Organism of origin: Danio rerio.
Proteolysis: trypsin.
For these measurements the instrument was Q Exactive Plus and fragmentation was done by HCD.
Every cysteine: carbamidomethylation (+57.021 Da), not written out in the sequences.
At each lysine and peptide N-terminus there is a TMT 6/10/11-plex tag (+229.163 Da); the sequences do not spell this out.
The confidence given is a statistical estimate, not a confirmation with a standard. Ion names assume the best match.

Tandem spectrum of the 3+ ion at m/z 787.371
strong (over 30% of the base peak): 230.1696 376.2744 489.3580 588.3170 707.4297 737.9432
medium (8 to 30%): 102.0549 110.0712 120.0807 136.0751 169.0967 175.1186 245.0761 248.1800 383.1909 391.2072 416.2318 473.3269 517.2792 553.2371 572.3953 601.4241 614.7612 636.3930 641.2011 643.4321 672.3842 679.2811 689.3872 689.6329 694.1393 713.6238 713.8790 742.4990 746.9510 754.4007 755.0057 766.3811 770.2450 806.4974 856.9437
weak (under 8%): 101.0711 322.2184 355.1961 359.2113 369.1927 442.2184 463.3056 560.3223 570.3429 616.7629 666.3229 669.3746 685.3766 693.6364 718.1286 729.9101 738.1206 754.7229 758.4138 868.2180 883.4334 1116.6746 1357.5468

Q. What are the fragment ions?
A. 102.0549 is immonium E, 230.1696 is tag ion, 376.2744 is y1, 416.2318 is b2, 489.3580 is y2, 517.2792 is b3, 560.3223 is a4, 572.3953 is y3-CH4SO, 588.3170 is b4, 636.3930 is y3, 643.4321 is y4-CH4SO, 707.4297 is y4, 742.4990 is y5-CH4SO, 806.4974 is y5, 883.4334 is b7-H3PO4, 1357.5468 is b11-H3PO4

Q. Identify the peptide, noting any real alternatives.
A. ADTAPS(ph)EDDDEVVAM(ox)IK (confidence 99%)

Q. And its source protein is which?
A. NFU1 iron-sulfur cluster scaffold homolog, mitochondrial isoform X1 (nfu1, A0AC58G6J7), residues 168 to 184.

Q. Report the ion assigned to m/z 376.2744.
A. The peak at m/z 376.2744 is y1: the last residue (K), charge 1+.